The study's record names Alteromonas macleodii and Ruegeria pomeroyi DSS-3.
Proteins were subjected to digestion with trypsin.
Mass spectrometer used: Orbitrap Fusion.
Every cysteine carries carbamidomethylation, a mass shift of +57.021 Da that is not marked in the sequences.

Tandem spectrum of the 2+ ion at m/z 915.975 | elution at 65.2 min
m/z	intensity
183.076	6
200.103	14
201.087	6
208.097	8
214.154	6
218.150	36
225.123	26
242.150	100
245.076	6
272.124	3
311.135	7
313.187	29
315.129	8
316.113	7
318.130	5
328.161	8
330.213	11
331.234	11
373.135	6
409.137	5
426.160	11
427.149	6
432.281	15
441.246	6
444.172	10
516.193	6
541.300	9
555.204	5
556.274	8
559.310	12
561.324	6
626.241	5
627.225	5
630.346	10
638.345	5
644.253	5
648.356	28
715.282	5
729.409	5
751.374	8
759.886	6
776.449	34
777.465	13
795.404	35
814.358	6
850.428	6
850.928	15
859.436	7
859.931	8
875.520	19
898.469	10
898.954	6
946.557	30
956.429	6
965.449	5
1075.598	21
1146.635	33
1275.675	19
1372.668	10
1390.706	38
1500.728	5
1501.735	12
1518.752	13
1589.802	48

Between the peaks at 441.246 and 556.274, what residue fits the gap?
The gap is 115.028, which matches aspartate (D), residue mass 115.027.

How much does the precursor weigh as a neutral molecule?
Computed: 1829.935 Da. Method: (m/z − 1.00728) × 2.

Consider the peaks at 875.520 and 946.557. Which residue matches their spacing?
Gap of 71.037 observed, consistent with residue mass 71.037 for alanine (A).

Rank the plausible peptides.
1) IQAQDEAEAVKSETIAK [very strong]

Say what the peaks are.
183.08: int EA-H2O, 200.10: int QA, 201.09: int EA, 214.15: a2, 218.15: y2, 225.12: b2-NH3, 242.15: b2, 245.08: int DE, 272.12: int AEA, 313.19: b3, 315.13: int AQD, 316.11: int DEA, 318.13: int SET, 328.16: int QAQ, 331.23: y3, 373.14: int QDE, 432.28: y4, 441.25: b4, 444.17: int AQDE, 556.27: b5, 561.32: y5, 630.35: y6-H2O, 638.35: y12 2+, 648.36: y6, 751.37: y14-NH3 2+, 759.89: y14 2+, 776.45: y7, 795.40: y15 2+, 850.43: y16-H2O 2+, 850.93: y16-NH3 2+, 859.44: y16 2+, 859.93: y16 2+ 13C, 875.52: y8, 946.56: y9, 956.43: b9, 1075.60: y10, 1146.64: y11, 1275.68: y12, 1390.71: y13, 1500.73: b14, 1501.74: y14-NH3, 1518.75: y14, 1589.80: y15

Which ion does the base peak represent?
For m/z 242.150, the assignment is b2: the first 2 residues (IQ), charge 1+.